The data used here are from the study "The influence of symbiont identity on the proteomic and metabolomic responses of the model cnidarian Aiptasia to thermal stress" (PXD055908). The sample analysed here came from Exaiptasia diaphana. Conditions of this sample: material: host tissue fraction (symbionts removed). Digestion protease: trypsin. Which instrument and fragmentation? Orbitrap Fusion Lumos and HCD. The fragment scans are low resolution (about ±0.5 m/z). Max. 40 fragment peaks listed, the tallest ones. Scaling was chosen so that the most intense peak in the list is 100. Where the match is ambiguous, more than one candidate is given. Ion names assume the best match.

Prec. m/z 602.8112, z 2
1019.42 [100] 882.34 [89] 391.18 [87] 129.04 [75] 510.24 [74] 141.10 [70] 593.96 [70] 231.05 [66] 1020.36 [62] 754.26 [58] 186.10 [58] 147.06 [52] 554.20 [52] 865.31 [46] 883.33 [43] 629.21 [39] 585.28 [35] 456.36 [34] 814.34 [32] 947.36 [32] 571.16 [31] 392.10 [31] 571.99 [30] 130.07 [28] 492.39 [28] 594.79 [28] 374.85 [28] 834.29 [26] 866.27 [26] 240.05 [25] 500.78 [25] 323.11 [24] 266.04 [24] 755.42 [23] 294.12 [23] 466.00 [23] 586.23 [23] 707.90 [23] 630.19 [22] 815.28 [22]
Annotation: 147.06 y1, 294.12 y2, 391.18 y3, 554.20 y4, 754.26 y6, 882.34 y7, 1019.42 y8, 510.24 y8(2+), 186.10 b1, 323.11 b2, 814.34 b6, 456.36 b7(2+), 129.04 y1-18, 593.96 parent-18(2+), 392.10 y3 13C, 755.42 y6 13C, 883.33 y7 13C, 1020.36 y8 13C
Candidate: [Carbamidomethyl]-KHQAEYPFK - 75%; or K[Carbamidomethyl]HQAEYPFK - 15%
These differ only in where the modification sits.
Observed mass: 1203.608 Da